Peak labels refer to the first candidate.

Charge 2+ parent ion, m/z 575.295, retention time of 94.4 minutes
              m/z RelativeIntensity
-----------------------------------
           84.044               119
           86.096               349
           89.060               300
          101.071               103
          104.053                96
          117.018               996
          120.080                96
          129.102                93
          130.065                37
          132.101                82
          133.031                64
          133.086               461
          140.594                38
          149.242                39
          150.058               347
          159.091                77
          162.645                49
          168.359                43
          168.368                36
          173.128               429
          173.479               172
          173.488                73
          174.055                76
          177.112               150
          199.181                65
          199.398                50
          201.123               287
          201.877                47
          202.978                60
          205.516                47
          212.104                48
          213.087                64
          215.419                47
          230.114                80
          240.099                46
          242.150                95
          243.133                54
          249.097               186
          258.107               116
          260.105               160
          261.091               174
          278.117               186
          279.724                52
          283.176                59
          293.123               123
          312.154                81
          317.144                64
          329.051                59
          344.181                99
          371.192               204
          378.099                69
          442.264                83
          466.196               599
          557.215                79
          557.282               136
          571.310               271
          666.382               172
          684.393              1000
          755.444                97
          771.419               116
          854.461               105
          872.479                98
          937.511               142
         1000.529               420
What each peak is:
150.058 → y1
278.117 → y2
466.196 → y4
201.123 → b2
442.264 → b4
571.310 → b5
684.393 → b6
771.419 → b7
872.479 → b8
1000.529 → b9
260.105 → y2-18
261.091 → y2-17
666.382 → b6-18
854.461 → b8-18
173.128 → a2
212.104 → TQ-18 internal
230.114 → TQ internal
240.099 → QE-18 internal
242.150 → LQ internal
243.133 → EI internal
258.107 → QE internal
317.144 → STQ internal
371.192 → LQE internal
84.044 → immonium E-18
86.096 → immonium L/I
101.071 → immonium Q
104.053 → immonium M
Assignment: SLLQEISTQM, probability 99%
PTMs: none
Elemental formula: C48H84N12O18S
Theoretical neutral mass: 1148.5747 Da
Intensity explained: 57%
Bond coverage: 7 of 9
Protein: Serine/threonine-protein kinase SMG1 (SMG1, Q96Q15)
Protein positions: 2581-2590
Protein's organism: Homo sapiens
Precursor neutral mass: 1148.575 Da
Order not shown by the fragments: S1-L2, L3-Q4

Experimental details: The sample comes from Homo sapiens. Conditions of this sample: run type: fraction series; strain: SK-N-MC expressing HLA-A*02:01; material: cells; health: Ewing sarcoma; treatment: untreated; extract: HLA class I peptides (bb7.2 immunoprecipitation); fraction: 3. No digest: the peptides were measured without adding a protease. These spectra were measured on Orbitrap Fusion.